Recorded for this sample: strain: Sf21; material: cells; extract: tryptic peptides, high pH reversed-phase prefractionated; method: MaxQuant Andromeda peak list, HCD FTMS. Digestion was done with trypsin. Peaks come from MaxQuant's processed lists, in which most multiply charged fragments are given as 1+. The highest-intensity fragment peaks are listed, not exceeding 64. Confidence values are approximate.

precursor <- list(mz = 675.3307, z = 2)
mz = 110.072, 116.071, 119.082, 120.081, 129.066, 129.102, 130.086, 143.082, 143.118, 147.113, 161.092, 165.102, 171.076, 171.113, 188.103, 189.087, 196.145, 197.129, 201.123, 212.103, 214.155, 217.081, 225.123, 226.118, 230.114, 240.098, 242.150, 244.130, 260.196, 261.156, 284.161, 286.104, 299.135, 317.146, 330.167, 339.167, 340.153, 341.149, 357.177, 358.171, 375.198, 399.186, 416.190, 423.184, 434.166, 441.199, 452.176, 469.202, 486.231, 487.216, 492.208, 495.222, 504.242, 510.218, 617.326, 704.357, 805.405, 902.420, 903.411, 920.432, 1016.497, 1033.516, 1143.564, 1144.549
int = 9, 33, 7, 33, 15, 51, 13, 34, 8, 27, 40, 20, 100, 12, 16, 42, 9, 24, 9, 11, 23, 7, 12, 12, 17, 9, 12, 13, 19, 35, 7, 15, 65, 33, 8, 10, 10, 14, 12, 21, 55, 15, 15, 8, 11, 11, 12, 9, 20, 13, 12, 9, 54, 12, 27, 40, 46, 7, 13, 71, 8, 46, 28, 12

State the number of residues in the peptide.
Length: 12 residues.

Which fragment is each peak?
y1-H2O (129.102) | y1-NH3 (130.086) | y1 (147.113) | a2 (161.092) | b2-H2O (171.076) | b2 (189.087) | internal SI (201.123) | internal TQ-H2O (212.103) | internal QL-CO (214.155) | internal DT (217.081) | internal TQ (230.114) | internal QL (242.150) | y2-NH3 (244.130) | y2 (261.156) | b3-H2O (299.135) | b3 (317.146) | internal LDT (330.167) | internal QLD (357.177) | y3-NH3 (358.171) | y3 (375.198) | y4-H2O (486.231) | y4-NH3 (487.216) | y4 (504.242) | y5 (617.326) | y6 (704.357) | y7 (805.405) | y8-H2O (902.420) | y8-NH3 (903.411) | y8 (920.432) | y9-NH3 (1016.497) | y9 (1033.516) | y10-H2O (1143.564) | y10-NH3 (1144.549)

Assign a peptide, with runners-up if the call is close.
1) STQLDTSIENNK (99%)